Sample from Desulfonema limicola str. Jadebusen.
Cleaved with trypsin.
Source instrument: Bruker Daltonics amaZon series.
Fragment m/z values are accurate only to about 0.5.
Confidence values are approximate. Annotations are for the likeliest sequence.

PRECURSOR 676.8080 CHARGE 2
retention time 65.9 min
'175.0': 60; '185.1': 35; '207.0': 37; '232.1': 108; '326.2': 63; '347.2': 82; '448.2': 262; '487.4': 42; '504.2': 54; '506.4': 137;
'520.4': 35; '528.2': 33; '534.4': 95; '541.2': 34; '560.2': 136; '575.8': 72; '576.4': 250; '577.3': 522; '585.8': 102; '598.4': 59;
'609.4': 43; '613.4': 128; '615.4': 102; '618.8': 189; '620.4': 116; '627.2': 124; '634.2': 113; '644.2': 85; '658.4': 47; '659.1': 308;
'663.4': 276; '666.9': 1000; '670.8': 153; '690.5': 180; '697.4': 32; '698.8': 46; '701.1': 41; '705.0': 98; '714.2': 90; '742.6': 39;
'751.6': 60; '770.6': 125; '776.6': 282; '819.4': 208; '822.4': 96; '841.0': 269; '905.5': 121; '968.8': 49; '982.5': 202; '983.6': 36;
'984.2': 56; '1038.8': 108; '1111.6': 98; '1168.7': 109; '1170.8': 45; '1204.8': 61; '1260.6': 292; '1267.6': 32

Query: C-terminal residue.
Residue: arginine (R).

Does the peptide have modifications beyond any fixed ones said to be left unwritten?
Modifications to report: none.

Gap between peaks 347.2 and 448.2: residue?
The distance between the peaks is 101.0, which fits the residue mass of threonine (T), 101.0.

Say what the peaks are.
175.0 y1; 232.1 y2; 347.2 y3; 448.2 y4; 577.3 y5; 690.5 y6; 819.4 y7; 982.5 y8; 1111.6 y9; 1168.7 y10; 620.4 y11++; 185.1 b2; 534.4 b5; 663.4 b6; 776.6 b7; 905.5 b8; 560.2 y5-NH3; 575.8 y10-H2O++; 506.4 a5; 983.6 y8 13C

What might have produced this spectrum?
1. IAGEYEIETDGR (99%)

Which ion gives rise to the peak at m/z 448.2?
You are looking at y4 at m/z 448.2, which corresponds to the last 4 residues (TDGR), charge 1+.

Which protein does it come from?
Carbon monoxide dehydrogenase (cooS, A0A975B6N3), residues 127 to 138.

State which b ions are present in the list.
b2, b5, b6, b7 and b8.